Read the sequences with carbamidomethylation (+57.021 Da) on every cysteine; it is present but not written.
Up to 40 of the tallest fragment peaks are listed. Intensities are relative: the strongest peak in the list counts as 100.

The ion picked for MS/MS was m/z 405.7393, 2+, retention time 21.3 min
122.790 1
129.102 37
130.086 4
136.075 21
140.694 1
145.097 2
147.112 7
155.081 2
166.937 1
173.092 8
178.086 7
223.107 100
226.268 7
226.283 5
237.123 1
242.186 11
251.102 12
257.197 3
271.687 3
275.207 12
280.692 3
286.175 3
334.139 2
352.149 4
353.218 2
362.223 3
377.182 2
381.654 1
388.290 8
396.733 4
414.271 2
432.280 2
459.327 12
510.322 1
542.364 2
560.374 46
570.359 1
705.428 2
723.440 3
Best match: SYTALKK, confident, 99%
Explained intensity: 91%; Organism: Chlamydomonas reinhardtii; Observed mass: 809.464 Da
Peak labels: 223.11: a2, 560.37: y5, 129.10: y1-H2O, 136.08: Y immonium, 251.10: b2, 459.33: y4, 275.21: y2, 242.19: internal-LK, 388.29: y3, 173.09: internal-TA, 147.11: y1, 396.73: precursor-H2O^2, 130.09: y1-NH3, 352.15: b3, 286.18: internal-TAL, 723.44: y6, 362.22: y6^2, 280.69: y5^2, 257.20: y2-H2O, 271.69: y5-H2O^2, 334.14: b3-H2O, 542.36: y5-H2O, 414.27: internal-TALK, 145.10: internal-TA-CO, 353.22: y6-H2O^2, 155.08: internal-TA-H2O, 705.43: y6-H2O

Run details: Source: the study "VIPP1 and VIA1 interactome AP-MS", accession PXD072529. The study covers Synechocystis sp. PCC 6803 and Chlamydomonas reinhardtii. The sample: extract: co-immunoprecipitation eluate, in-gel trypsin digest. Proteolytic enzyme: trypsin. Spectra were acquired by HCD fragmentation.